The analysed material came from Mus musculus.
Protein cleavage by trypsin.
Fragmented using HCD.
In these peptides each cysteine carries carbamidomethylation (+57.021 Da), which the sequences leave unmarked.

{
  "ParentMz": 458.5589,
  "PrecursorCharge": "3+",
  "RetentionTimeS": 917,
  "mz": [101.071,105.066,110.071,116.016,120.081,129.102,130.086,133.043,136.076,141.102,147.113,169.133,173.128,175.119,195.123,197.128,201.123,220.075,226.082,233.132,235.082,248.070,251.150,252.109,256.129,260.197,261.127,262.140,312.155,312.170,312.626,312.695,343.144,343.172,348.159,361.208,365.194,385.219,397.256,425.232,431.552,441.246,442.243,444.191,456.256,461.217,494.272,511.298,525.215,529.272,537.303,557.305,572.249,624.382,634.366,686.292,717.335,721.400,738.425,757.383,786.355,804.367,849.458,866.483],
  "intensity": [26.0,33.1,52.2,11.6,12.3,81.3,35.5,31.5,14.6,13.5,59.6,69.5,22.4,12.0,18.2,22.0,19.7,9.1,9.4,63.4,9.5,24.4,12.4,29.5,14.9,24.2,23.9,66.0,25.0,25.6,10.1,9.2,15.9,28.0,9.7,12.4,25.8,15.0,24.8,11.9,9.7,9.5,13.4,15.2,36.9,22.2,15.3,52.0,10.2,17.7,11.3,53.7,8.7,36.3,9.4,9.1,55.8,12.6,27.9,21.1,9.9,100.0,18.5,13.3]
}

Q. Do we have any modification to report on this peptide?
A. Yes, list oxidation on M1.

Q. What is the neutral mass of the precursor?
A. M = (m/z − 1.00728) × 3 = 1372.655 Da.

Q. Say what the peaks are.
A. {"147.113": "y1 +K", "260.197": "y2 +L", "397.256": "y3 +H", "511.298": "y4 +N", "624.382": "y5 +L", "312.695": "y5(2+)", "738.425": "y6 +N", "866.483": "y7 +Q", "261.127": "b2 +M(ox)L", "348.159": "b3 +S", "129.102": "y1-H2O", "130.086": "y1-NH3", "494.272": "y4-NH3", "721.400": "y6-NH3", "849.458": "y7-NH3", "425.232": "y7-NH3(2+)", "197.128": "b2-CH4SO", "444.191": "b4-CH4SO", "572.249": "b5-CH4SO", "686.292": "b6-CH4SO", "233.132": "a2", "365.194": "internal-LNH", "101.071": "immonium Q", "110.071": "immonium H", "133.043": "immonium C(cam)"}

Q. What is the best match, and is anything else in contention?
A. M(ox)LSCQNLNHLK
How sure: 99%

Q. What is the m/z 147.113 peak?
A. The peak at m/z 147.113 comes from y1, that is, the last residue (K), charge 1+.

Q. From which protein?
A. Ceruloplasmin (Cp, Q61147), residues 334 to 344.

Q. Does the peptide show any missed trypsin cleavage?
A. It has none.